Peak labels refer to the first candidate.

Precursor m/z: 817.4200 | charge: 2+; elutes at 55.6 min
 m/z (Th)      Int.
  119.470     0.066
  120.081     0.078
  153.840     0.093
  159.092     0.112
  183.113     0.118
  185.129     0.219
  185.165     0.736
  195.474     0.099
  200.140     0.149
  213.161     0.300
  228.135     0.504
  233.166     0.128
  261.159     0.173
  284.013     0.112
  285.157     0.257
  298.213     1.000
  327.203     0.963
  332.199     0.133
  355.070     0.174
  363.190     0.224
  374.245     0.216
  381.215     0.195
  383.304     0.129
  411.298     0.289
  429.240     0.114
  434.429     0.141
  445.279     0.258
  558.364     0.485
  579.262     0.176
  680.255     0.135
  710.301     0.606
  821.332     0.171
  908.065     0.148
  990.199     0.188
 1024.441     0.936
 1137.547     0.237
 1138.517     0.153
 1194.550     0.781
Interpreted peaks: immonium W = 159.092, a2 = 185.165, internal-LN-CO = 200.140, b2 = 213.161, internal-LN = 228.135, internal-NLG = 285.157, b3 = 327.203, y3 = 363.190, y5 = 579.262, y6 = 710.301, y7-NH3 = 821.332, y8 = 1024.441, y9 = 1137.547, y10 = 1194.550
Candidate peptides: {"VLNLGLWQMTDSEK": "near certain, 99%"}
Chemical formula: C72H116N18O23S; Precursor mass error: +4.5 ppm; Bonds covered: 8 of 13; Protein's organism: Homo sapiens; Measured neutral mass: 1632.825 Da; Order not shown by the fragments: V1-L2, W7-Q8, T10-D11, S12-K14

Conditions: Sample organism: Homo sapiens. The peptides come from proteins digested with trypsin. Fragmentation | HCD.